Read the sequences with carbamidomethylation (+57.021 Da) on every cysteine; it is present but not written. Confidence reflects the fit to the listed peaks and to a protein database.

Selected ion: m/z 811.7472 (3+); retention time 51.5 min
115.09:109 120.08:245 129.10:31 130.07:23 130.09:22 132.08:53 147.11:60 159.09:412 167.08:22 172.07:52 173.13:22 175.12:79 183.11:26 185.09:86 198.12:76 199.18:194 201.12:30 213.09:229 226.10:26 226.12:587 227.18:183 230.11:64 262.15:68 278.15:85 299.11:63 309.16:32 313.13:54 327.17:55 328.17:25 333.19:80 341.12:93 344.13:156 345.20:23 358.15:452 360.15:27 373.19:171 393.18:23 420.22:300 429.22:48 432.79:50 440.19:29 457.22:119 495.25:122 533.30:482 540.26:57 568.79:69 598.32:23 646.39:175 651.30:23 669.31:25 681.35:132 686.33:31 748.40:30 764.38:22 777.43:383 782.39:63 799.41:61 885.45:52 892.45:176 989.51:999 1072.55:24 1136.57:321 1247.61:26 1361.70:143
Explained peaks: 175.12 = y1 +R, 262.15 = y2 +S, 333.19 = y3 +A, 420.22 = y4 +S, 533.30 = y5 +L, 646.39 = y6 +I, 777.43 = y7 +M, 892.45 = y8 +D, 989.51 = y9 +P, 495.25 = y9²⁺, 1136.57 = y10 +F, 568.79 = y10²⁺, 1361.70 = y12 +PQ, 681.35 = y12²⁺, 782.39 = y14²⁺ +TT, 172.07 = b2 +NG, 358.15 = b3 +W, 457.22 = b4 +V, 686.33 = b6 +TQ, 799.41 = b7 +I, 1072.55 = b10 +ATT, 1247.61 = y11-NH3, 341.12 = b3-NH3, 440.19 = b4-NH3, 540.26 = b5-H2O, 173.13 = int(VT-CO), 183.11 = int(VT-H2O), 185.09 = int(PD-CO), 198.12 = int(PQ-CO), 199.18 = int(IL-CO), 201.12 = int(VT), 213.09 = int(PD), 226.12 = int(PQ), 227.18 = int(IL), 230.11 = int(TQ), 309.16 = int(TPQ-H2O), 327.17 = int(TPQ), 344.13 = int(PDM), 360.15 = int(FPD), 373.19 = int(PQF), 120.08 = imm. F, 159.09 = imm. W
Rank 1: NGWVTQIATTPQFPDMILSASR
Match confidence: 99%
Other possibilities: -
Modifications: none; Chemical formula: C108H169N29O33S; Species: Homo sapiens; Order taken from the database: N1-G2, T5-Q6, P11-Q12

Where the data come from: The analysed material came from Homo sapiens. Precursor fragmentation: HCD.